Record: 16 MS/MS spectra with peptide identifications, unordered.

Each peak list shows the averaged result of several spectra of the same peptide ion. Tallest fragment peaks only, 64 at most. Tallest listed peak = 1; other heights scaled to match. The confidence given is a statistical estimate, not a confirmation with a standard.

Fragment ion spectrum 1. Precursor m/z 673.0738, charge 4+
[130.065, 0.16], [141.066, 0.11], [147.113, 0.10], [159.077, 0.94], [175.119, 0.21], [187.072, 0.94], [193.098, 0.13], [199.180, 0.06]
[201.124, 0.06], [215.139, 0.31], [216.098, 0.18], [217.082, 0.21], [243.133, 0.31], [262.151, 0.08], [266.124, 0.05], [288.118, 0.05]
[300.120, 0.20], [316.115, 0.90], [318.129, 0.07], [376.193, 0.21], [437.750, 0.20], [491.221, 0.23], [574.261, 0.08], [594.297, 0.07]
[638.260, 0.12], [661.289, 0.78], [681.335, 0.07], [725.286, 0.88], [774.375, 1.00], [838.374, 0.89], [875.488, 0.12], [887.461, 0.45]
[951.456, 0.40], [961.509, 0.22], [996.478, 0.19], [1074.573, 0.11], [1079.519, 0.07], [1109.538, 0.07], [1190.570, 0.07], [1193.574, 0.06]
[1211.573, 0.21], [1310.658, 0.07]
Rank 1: DAEISQIHQSVTDTNVILSM(ox)DNSR - 0.90
Cleavages seen: 10 of 23
Peak labels: 774.375 y7-CH4SO; 159.077 a2; 187.072 b2; 316.115 b3; 838.374 y7; 725.286 y6; 661.289 y6-CH4SO; 887.461 y8-CH4SO; 951.456 y8; 243.133 internal EI; 215.139 internal EI-CO; 491.221 y4; 175.119 y1; 376.193 y3; 217.082 internal TD; 300.120 internal TDT-H2O; 216.098 internal SQ; 638.260 y5; 262.151 y2; 574.261 y5-CH4SO; 594.297 y21++++; 318.129 internal TDT; 1190.570 b11-H2O; 201.124 internal IS; 266.124 internal HQ; 288.118 a3

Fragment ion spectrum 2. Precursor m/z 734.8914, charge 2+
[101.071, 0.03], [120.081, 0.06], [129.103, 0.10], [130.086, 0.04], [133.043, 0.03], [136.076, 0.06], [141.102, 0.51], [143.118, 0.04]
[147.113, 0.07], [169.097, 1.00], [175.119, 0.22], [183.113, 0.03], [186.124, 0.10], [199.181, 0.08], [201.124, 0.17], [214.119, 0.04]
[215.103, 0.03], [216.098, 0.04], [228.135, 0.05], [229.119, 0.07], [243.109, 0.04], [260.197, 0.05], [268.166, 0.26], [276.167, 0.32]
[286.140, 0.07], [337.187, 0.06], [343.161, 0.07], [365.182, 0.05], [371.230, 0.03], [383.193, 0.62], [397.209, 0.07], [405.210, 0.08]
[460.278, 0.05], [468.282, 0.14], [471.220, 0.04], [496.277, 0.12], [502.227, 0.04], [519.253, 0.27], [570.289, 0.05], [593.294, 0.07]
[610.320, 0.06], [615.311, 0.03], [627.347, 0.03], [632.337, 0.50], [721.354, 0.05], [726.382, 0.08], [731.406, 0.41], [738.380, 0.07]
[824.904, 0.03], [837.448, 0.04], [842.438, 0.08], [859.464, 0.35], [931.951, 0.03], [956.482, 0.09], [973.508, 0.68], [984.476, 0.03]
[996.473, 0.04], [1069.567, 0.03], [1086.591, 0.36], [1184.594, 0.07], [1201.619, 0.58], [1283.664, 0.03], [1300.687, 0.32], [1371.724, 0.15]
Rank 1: PAVDLNQVLNETR - 0.99
Cleavages seen: 12 of 12
Peak labels: 169.097 b2; 973.508 y8; 383.193 b4; 1201.619 y10; 141.102 a2; 632.337 y5; 731.406 y6; 1086.591 y9; 859.464 y7; 1300.687 y11; 276.167 y2; 519.253 y4; 268.166 b3; 175.119 y1; 201.124 internal DL-CO; 1371.724 y12; 468.282 a5; 496.277 b5; 956.482 y8-NH3; 405.210 y3; 726.382 precursor-NH3++; 842.438 y7-NH3; 343.161 internal DLN; 229.119 internal DL; 286.140 internal AVD; 738.380 b7; 593.294 b6-NH3; 1184.594 y10-NH3; 610.320 b6; 721.354 b7-NH3; 365.182 b4-H2O; 228.135 internal LN; 243.109 internal NQ; 502.227 y4-NH3; 837.448 b8; 471.220 internal DLNQ; 1069.567 y9-NH3; 615.311 y5-NH3; 215.103 internal VD; 101.071 immonium Q; 1283.664 y11-NH3

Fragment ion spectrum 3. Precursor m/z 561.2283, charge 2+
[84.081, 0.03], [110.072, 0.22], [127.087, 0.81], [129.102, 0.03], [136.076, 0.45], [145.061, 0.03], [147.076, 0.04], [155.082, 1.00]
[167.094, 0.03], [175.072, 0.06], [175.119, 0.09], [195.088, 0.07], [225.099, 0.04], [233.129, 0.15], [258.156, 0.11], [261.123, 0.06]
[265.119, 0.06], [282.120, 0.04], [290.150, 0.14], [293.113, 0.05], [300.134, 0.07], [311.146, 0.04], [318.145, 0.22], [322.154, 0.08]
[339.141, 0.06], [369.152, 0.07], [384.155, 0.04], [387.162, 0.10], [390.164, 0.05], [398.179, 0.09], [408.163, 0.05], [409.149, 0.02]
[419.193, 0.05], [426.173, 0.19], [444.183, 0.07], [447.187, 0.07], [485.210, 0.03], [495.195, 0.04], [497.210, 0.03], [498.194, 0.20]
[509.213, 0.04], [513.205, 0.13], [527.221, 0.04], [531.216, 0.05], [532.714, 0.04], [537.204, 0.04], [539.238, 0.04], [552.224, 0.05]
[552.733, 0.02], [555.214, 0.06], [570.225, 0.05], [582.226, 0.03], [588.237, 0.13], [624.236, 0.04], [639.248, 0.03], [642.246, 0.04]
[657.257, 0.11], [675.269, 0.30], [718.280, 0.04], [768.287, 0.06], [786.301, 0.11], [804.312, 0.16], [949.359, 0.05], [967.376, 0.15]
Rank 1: GPYESGSGHSSG - 0.99
Cleavages seen: 8 of 11
Peak labels: 155.082 b2; 127.087 a2; 136.076 immonium Y; 675.269 y8; 318.145 b3; 110.072 immonium H; 426.173 y5-H2O; 804.312 y9; 233.129 internal PY-CO; 967.376 y10; 290.150 a3; 588.237 y7; 513.205 y6-H2O; 786.301 y9-H2O; 657.257 y8-H2O; 387.162 y4; 369.152 y4-H2O; 300.134 b3-H2O; 195.088 internal GH; 444.183 y5; 447.187 b4; 265.119 internal YE-CO; 261.123 internal PY; 175.072 internal SS; 339.141 internal GSGH; 552.224 precursor-H2O++; 419.193 a4; 390.164 internal PYE; 570.225 y7-H2O; 949.359 y10-H2O; 531.216 y6; 293.113 internal YE; 282.120 internal SGH; 225.099 internal HS; 532.714 y11++; 147.076 internal SS-CO; 145.061 y2-H2O; 167.094 internal GH-CO; 552.733 precursor-H2O++ iso1

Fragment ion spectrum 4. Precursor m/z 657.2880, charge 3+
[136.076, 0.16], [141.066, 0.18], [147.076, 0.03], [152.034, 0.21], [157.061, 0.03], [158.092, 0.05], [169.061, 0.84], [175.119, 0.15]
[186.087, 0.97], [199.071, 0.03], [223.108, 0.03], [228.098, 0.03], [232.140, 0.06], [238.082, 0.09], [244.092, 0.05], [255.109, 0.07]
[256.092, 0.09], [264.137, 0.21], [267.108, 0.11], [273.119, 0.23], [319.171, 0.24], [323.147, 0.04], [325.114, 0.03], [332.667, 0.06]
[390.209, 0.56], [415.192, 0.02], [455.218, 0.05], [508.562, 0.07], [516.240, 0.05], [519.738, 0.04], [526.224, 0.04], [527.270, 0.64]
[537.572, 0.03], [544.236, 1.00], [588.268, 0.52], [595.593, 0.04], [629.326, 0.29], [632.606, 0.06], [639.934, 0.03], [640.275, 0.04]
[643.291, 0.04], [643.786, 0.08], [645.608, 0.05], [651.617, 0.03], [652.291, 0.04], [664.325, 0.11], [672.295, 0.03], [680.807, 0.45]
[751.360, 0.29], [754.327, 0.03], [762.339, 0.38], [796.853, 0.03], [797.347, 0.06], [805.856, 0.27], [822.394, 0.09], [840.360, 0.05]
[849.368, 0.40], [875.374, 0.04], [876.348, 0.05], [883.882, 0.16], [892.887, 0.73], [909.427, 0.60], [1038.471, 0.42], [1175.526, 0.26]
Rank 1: GQSSSYGQHESASHHASGR - 0.99
Cleavages seen: 17 of 18
Peak labels: 186.087 b2; 169.061 b2-NH3; 892.887 y17++; 527.270 y5; 909.427 y9; 390.209 y4; 588.268 y11++; 680.807 y13++; 1038.471 y10; 849.368 y16++; 762.339 y14++; 751.360 y7; 805.856 y15++; 1175.526 y11; 319.171 y3; 273.119 b3; 264.137 y5++; 883.882 y17-H2O++; 136.076 immonium Y; 175.119 y1; 664.325 y6; 267.108 internal HE; 822.394 y8; 256.092 b3-NH3; 643.786 y12-NH3++; 255.109 b3-H2O; 232.140 y2; 797.347 y15-NH3++; 332.667 y6++; 840.360 y16-H2O++; 158.092 a2; 455.218 y9++; 519.738 y10++; 652.291 y12++; 643.291 y12-H2O++; 323.147 internal GQH; 595.593 y17+++; 651.617 precursor-NH3+++; 672.295 y13-NH3++; 796.853 y15-H2O++

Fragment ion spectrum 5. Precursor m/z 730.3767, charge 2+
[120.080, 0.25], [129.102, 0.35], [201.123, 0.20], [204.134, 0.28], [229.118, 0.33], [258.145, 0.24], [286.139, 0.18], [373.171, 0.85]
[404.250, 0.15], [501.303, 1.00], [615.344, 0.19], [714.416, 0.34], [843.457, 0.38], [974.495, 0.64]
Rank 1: SGLDIMEVNPSLGK - 0.99
Cleavages seen: 9 of 13
Peak labels: 501.303 y5; 373.171 b4; 974.495 y9; 843.457 y8; 129.102 y1-H2O; 714.416 y7; 229.118 internal LD; 204.134 y2; 258.145 b3; 201.123 internal SL; 615.344 y6; 286.139 internal GLD; 404.250 y4

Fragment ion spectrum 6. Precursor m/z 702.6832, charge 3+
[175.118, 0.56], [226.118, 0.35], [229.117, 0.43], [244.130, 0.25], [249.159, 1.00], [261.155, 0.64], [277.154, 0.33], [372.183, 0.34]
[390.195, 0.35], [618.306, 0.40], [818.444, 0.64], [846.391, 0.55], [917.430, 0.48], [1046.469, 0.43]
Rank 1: YLDKVQALEEANNDLENK - 0.90
Cleavages seen: 8 of 17
Peak labels: 249.159 a2; 261.155 y2; 818.444 b7; 846.391 y7; 917.430 y8; 229.117 internal LD; 1046.469 y9; 618.306 y5; 390.195 y3; 372.183 y3-H2O; 277.154 b2; 244.130 y2-NH3

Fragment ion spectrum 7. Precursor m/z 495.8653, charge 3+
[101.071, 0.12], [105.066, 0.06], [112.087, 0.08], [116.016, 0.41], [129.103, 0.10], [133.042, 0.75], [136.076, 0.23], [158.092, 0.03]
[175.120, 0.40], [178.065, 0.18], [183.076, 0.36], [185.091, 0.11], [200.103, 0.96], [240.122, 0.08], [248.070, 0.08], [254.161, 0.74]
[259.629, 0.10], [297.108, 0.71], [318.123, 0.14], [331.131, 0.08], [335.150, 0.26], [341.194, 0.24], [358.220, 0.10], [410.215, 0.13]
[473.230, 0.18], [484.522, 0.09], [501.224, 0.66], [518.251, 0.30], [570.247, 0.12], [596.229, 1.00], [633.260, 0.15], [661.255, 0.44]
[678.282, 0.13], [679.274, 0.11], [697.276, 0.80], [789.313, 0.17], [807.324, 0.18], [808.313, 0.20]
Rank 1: RPSC(cam)C(cam)QTTC(cam)C(cam)R - 0.99
Cleavages seen: 8 of 10
Peak labels: 596.229 y4; 697.276 y5; 133.042 immonium C(cam); 254.161 b2; 501.224 b4; 661.255 b5; 175.120 y1; 335.150 y2; 341.194 b3; 808.313 y6-NH3; 807.324 y6-H2O; 473.230 a4; 789.313 b6; 633.260 a5; 318.123 y2-NH3; 101.071 immonium Q; 185.091 internal PS; 248.070 internal SC(cam); 112.087 immonium R-NH3; 331.131 b5++; 158.092 y1-NH3

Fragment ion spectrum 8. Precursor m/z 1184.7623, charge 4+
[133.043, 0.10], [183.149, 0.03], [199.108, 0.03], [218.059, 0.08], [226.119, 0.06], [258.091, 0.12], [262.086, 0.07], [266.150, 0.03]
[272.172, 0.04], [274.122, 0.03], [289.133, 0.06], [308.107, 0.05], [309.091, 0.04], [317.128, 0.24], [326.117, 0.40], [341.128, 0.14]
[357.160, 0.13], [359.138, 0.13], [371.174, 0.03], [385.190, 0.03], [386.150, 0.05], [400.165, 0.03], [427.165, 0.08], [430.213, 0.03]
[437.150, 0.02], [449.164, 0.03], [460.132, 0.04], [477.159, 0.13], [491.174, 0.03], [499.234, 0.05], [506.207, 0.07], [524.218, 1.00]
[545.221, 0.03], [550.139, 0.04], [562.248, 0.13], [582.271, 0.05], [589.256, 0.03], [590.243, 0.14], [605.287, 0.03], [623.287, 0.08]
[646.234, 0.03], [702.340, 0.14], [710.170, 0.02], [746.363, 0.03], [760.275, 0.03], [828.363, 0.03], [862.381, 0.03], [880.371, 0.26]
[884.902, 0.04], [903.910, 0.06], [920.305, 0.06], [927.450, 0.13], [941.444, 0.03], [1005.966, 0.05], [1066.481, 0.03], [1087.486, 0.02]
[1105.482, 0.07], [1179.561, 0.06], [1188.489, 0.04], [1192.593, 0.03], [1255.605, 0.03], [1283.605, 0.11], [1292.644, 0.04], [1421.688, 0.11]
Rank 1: C(cam)GVC(cam)LPSTC(cam)PHTVWLLEPIC(cam)C(cam)DNC(cam)PPPC(cam)HIPQPC(cam)VPTC(cam)F - 0.90
Cleavages seen: 15 of 38
Peak labels: 524.218 y4; 326.117 y2; 880.371 y7; 317.128 b3; 590.243 b5; 341.128 internal TC(cam)P-H2O; 702.340 internal PPPC(cam)HI; 357.160 internal PC(cam)V; 477.159 b4; 562.248 a5; 359.138 internal TC(cam)P; 258.091 internal C(cam)P; 133.043 a1; 623.287 y5; 218.059 b2; 427.165 y3; 506.207 y4-H2O; 1105.482 y9; 262.086 internal TC(cam); 289.133 a3; 226.119 internal PQ; 903.910 y15++; 1005.966 b17++; 308.107 y2-H2O; 386.150 internal QPC(cam); 582.271 internal PQPC(cam)V; 884.902 b15++; 550.139 internal C(cam)C(cam)DN; 760.275 internal PIC(cam)C(cam)DN; 371.174 internal C(cam)LP; 449.164 a4; 274.122 internal C(cam)L; 589.256 internal PPPC(cam)H; 646.234 internal PIC(cam)C(cam)D; 430.213 internal GVC(cam)L; 828.363 b14++; 199.108 internal PT; 941.444 b16++; 605.287 internal PPC(cam)HI

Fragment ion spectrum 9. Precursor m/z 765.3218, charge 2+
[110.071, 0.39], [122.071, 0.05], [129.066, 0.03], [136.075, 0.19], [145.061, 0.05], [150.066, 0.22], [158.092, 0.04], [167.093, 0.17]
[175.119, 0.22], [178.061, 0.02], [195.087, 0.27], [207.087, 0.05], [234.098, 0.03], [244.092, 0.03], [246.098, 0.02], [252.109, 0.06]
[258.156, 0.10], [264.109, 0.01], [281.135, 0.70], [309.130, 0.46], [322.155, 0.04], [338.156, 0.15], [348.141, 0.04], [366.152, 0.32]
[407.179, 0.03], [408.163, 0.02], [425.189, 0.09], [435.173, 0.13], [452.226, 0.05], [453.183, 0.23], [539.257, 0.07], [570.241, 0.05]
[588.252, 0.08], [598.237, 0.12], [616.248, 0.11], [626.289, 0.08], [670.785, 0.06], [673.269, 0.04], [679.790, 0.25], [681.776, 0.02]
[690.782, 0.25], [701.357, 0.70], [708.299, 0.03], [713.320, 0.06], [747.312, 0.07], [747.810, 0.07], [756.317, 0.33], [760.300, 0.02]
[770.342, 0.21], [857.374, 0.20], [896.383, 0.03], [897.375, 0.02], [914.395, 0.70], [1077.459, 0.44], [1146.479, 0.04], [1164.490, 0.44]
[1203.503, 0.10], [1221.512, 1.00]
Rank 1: GGGHGSYGSGSSSGGYR - 0.99
Cleavages seen: 13 of 16
Peak labels: 1221.512 y13; 281.135 a4; 914.395 y10; 309.130 b4; 1077.459 y11; 1164.490 y12; 110.071 immonium H; 756.317 precursor-H2O++; 366.152 b5; 195.087 internal GH; 679.790 y14++; 453.183 b6; 175.119 y1; 770.342 y8; 857.374 y9; 136.075 immonium Y; 167.093 internal GH-CO; 338.156 a5; 435.173 b6-H2O; 598.237 b7-H2O; 616.248 b7; 1203.503 y13-H2O; 425.189 a6; 588.252 a7; 626.289 y6; 539.257 y5; 713.320 y7; 252.109 internal GGH; 670.785 y14-H2O++; 452.226 y4; 145.061 internal GS; 348.141 b5-H2O; 1146.479 y12-H2O; 158.092 y1-NH3; 673.269 b8; 708.299 y15++; 896.383 y10-H2O; 897.375 y10-NH3; 760.300 b9

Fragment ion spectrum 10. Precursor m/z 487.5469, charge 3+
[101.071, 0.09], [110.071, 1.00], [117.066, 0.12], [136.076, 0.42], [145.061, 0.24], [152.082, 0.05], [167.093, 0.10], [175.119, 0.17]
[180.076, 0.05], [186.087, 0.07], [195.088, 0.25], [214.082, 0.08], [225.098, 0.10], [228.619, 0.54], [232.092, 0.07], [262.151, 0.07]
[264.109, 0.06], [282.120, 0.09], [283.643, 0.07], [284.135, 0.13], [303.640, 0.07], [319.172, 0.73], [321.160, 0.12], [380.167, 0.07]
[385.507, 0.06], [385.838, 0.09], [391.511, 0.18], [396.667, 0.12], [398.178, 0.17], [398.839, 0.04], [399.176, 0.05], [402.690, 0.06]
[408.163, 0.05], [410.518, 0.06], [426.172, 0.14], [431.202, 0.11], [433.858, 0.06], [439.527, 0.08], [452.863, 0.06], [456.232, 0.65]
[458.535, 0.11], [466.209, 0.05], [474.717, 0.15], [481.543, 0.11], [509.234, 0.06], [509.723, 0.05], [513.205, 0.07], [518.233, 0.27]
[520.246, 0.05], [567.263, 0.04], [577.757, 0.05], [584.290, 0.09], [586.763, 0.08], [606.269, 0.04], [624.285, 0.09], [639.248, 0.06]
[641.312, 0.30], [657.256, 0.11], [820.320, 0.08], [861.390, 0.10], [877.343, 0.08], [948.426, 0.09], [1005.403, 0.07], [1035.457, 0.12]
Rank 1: SGSGHSSGYGQHGSR - 0.99
Cleavages seen: 14 of 14
Peak labels: 110.071 immonium H; 319.172 y3; 456.232 y4; 228.619 y4++; 136.076 immonium Y; 641.312 y6; 518.233 y10++; 195.088 internal GH; 145.061 b2; 175.119 y1; 398.178 a5; 474.717 y9++; 426.172 b5; 284.135 y5-NH3++; 1035.457 y10; 321.160 y6++; 117.066 a2; 458.535 y14+++; 431.202 y8++; 481.543 precursor-H2O+++; 657.256 b8; 167.093 internal GH-CO; 861.390 y8; 225.098 internal HS; 282.120 internal SGH; 101.071 immonium Q; 948.426 y9; 584.290 y5; 624.285 y6-NH3; 439.527 y13+++; 877.343 b10; 586.763 y11++; 214.082 b3-H2O; 820.320 b9; 513.205 b6; 283.643 y5-H2O++; 1005.403 b11; 232.092 b3; 262.151 y2; 186.087 internal GQ; 380.167 internal GQHG; 402.690 y7++; 410.518 y12+++; 639.248 b8-H2O; 264.109 internal SGH-H2O; 509.723 y10-NH3++; 408.163 b5-H2O; 399.176 a5 iso1; 466.209 y9-NH3++; 577.757 y11-H2O++; 567.263 y5-NH3; 606.269 y12-H2O++

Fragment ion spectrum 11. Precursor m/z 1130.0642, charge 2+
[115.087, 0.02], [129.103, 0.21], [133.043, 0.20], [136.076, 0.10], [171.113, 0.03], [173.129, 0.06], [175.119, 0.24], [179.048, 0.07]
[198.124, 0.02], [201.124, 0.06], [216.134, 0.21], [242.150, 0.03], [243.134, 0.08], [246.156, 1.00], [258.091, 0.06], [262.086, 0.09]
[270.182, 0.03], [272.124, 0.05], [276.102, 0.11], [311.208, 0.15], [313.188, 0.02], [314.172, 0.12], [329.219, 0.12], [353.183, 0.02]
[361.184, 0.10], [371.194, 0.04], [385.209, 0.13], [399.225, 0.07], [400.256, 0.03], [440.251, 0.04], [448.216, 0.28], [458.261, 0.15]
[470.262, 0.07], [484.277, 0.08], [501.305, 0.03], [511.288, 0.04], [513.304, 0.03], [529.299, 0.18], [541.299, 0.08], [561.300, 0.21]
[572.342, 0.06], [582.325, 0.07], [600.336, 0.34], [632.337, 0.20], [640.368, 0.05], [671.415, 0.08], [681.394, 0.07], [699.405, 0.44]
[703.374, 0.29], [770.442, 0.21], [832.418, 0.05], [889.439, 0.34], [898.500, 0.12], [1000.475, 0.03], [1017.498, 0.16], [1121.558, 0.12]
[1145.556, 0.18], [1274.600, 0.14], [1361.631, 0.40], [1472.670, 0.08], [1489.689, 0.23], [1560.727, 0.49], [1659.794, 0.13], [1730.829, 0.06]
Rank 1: SKLEAAVAQSEQQGEAALSDAR - 0.99
Cleavages seen: 20 of 21
Peak labels: 246.156 y2; 1560.727 y15; 699.405 b7; 1361.631 y13; 889.439 y9; 600.336 b6; 703.374 y7; 448.216 y4; 175.119 y1; 1489.689 y14; 561.300 y5; 216.134 b2; 770.442 b8; 632.337 y6; 1145.556 y11; 529.299 b5; 1017.498 y10; 311.208 b3-H2O; 458.261 b4; 1274.600 y12; 385.209 internal LEAA; 1659.794 y16; 329.219 b3; 314.172 internal LEA; 898.500 b9; 1121.558 precursor-NH3++; 361.184 y3; 1472.670 y14-NH3; 671.415 a7; 243.134 internal LE; 582.325 b6-H2O; 681.394 b7-H2O; 201.124 internal LS; 1730.829 y17; 173.129 internal LS-CO; 572.342 a6; 272.124 internal EAA; 832.418 y8; 511.288 b5-H2O; 371.194 internal EAAV; 440.251 b4-H2O; 242.150 internal AAV; 171.113 internal AV; 501.305 a5; 1000.475 y10-NH3; 313.188 internal AAVA; 198.124 b2-H2O

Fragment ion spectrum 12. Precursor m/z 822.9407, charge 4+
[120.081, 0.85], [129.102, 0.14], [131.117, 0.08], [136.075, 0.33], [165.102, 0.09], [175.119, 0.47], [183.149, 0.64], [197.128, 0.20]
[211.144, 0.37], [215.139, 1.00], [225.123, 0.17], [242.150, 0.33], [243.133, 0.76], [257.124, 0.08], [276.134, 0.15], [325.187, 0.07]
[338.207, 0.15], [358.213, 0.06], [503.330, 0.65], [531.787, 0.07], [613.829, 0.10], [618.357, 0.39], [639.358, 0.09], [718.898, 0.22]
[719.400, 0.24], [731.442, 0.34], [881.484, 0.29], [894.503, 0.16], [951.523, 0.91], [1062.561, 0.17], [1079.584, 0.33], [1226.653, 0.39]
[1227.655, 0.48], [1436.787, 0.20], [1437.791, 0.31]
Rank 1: ELLQQM(ox)NVGTRPINLEPIFQGYIDSLKR - 0.90
Cleavages seen: 10 of 27
Peak labels: 215.139 a2; 951.523 y8; 120.081 immonium F; 243.133 b2; 503.330 y4; 183.149 internal PI-CO; 1227.655 y10 iso1; 175.119 y1; 618.357 y5; 1226.653 y10; 211.144 internal PI; 731.442 y6; 136.075 immonium Y; 242.150 internal LQ; 1079.584 y9; 1437.791 y12 iso1; 719.400 y12++ iso1; 718.898 y12++; 1436.787 y12; 225.123 b2-H2O; 1062.561 y9-NH3; 894.503 y7; 338.207 b3-H2O; 276.134 internal FQ; 613.829 y10++; 257.124 internal QQ; 531.787 y9-NH3++; 325.187 internal PIN; 358.213 internal PIF

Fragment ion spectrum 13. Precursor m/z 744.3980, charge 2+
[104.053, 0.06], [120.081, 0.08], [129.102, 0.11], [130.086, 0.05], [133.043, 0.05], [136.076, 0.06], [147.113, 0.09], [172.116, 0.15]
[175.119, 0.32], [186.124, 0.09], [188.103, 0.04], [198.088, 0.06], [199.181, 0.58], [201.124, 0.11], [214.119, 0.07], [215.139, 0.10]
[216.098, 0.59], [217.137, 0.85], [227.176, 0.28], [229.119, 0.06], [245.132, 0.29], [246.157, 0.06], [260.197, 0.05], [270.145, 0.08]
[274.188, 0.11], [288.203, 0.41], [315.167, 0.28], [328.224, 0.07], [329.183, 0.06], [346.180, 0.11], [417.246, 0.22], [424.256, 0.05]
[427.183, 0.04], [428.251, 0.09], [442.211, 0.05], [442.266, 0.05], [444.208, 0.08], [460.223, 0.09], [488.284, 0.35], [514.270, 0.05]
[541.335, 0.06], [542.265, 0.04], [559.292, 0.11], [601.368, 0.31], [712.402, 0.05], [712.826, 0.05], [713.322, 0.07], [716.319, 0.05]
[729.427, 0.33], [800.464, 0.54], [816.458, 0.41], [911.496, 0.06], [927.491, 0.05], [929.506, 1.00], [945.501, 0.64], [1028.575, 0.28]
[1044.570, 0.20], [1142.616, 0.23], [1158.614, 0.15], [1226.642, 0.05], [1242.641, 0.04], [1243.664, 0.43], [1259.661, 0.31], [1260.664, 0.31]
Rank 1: MITNVEAQLAEIR - 0.99
Cleavages seen: 11 of 12
Peak labels: 929.506 y8; 217.137 a2; 216.098 internal TN; 800.464 y7; 1243.664 y11; 288.203 y2; 488.284 y4; 729.427 y6; 175.119 y1; 601.368 y5; 245.132 b2; 1028.575 y9; 315.167 internal TNV; 1142.616 y10; 417.246 y3; 201.124 internal VE-CO; 559.292 b5; 346.180 b3; 215.139 internal IT; 460.223 b4; 428.251 internal ITNV; 186.124 internal NV-CO; 444.208 internal TNVE; 214.119 internal NV; 104.053 immonium M; 329.183 internal ITN; 229.119 internal VE; 198.088 internal TN-H2O; 911.496 y8-H2O; 442.211 b4-H2O; 1226.642 y11-NH3; 712.402 y6-NH3; 188.103 internal TN-CO; 542.265 b5-NH3

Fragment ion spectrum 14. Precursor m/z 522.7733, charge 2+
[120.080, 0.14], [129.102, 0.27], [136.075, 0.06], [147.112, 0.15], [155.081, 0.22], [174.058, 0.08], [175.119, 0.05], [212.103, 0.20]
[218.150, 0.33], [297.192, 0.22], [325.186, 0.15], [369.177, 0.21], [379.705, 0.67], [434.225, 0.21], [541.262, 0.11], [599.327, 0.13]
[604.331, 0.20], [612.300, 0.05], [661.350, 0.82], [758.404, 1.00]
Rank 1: (ac)-MIPGGLSEAK - 0.99
Cleavages seen: 7 of 9
Peak labels: 758.404 y8; 661.350 y7; 379.705 y8++; 218.150 y2; 129.102 y1-H2O; 155.081 internal PG; 434.225 y4; 212.103 internal PGG; 604.331 y6; 325.186 internal IPGG; 147.112 y1; 541.262 internal PGGLSE; 174.058 b1

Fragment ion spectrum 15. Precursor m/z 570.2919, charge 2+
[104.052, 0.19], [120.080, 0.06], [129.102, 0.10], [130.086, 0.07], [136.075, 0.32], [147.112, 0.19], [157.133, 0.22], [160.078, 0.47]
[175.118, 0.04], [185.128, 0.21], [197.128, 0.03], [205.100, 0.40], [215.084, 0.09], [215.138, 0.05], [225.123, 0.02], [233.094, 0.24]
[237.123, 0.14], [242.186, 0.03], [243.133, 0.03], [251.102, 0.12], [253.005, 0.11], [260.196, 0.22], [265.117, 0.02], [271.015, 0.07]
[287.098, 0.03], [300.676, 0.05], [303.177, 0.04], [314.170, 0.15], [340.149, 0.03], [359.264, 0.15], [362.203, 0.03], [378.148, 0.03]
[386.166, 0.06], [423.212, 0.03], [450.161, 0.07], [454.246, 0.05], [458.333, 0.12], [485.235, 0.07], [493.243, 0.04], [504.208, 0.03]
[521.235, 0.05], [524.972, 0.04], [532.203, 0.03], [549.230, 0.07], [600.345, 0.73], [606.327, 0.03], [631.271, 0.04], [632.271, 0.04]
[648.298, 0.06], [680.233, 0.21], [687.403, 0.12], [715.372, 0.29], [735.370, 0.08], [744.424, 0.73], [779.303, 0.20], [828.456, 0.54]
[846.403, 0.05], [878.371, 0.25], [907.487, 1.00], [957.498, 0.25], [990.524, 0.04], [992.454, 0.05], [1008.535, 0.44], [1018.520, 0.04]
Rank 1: MTYGNDVVLK - 0.99
Cleavages seen: 8 of 9
Peak labels: 907.487 y8; 744.424 y7; 1008.535 y9; 205.100 a2; 136.075 immonium Y; 233.094 b2; 260.196 y2; 104.052 immonium M; 147.112 y1; 359.264 y3; 314.170 internal DVV; 237.123 internal TY-CO; 687.403 y6; 458.333 y4; 129.102 y1-H2O; 215.084 b2-H2O; 450.161 internal YGND; 130.086 y1-NH3; 386.166 internal GNDV; 454.246 y8++; 990.524 y9-H2O; 378.148 b3-H2O; 287.098 internal GND; 242.186 y2-H2O; 265.117 internal TY

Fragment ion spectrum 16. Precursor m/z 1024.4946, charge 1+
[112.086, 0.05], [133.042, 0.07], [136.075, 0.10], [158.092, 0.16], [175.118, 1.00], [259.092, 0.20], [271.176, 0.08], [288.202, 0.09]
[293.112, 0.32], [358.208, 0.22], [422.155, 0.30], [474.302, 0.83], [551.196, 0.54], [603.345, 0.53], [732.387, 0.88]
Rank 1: YEEEVSLR - 0.99
Cleavages seen: 5 of 7
Peak labels: 175.118 y1; 732.387 y6; 474.302 y4; 551.196 b4; 603.345 y5; 293.112 b2; 422.155 b3; 259.092 internal EE; 136.075 immonium Y; 288.202 y2; 112.086 immonium R-NH3

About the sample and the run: The sample derives from Homo sapiens. Tandem mass spectra were obtained by HCD.